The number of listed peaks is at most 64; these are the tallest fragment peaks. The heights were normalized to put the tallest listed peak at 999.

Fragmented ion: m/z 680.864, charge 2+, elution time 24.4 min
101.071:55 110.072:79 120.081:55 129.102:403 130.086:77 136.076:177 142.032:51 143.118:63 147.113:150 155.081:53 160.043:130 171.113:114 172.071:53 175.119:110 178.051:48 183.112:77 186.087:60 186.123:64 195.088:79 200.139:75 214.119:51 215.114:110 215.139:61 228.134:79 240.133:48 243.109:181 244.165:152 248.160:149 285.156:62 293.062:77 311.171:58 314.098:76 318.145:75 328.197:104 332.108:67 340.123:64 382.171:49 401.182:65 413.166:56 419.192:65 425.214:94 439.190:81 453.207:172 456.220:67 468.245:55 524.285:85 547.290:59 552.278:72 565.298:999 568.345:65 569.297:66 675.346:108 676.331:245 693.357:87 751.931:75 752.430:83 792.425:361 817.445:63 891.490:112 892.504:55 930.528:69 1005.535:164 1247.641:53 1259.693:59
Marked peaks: y1 (147.113), y2 (248.160), y4 (468.245), y5 (565.298), y6 (693.357), y7 (792.425), y8 (891.490), y9 (1005.535), y13 (1247.641), b2 (171.113), b3 (228.134), b4 (285.156), y1-H2O (129.102), y1-NH3 (130.086), y5-H2O (547.290), y6-H2O (675.346), y6-NH3 (676.331), b6-NH3 (453.207), b7-NH3 (552.278), a2 (143.118), a3 (200.139), internal-PG (155.081), internal-GGG (172.071), internal-AN (186.087), internal-NV-CO (186.123), internal-NV (214.119), internal-GAN (243.109), internal-PGY (318.145), internal-PGYT (419.192), imm Q (101.071), imm Y (136.076)
Sequence: LGGGANVVQPGYTK
Certainty: 0.99
Formula: C60H97N17O19; Theoretical neutral mass: 1359.7147 Da; Share of listed intensity explained: 64%; Backbone bonds with an ion: 12 of 13; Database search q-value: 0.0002; Source protein: Aquaporin PIP1 2b (LOC107779998, A0A0A8WHB3); Protein positions: 162-175; Measured neutral mass: 1359.713 Da

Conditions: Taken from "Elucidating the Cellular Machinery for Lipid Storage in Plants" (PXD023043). Sample species: Nicotiana benthamiana. Conditions of this sample: material: leaf GFP affinity capture eluate; extract: GFP-Trap pull-down, in-gel trypsin digest. The peptides result from digestion with trypsin. Instrument for these spectra: Q Exactive.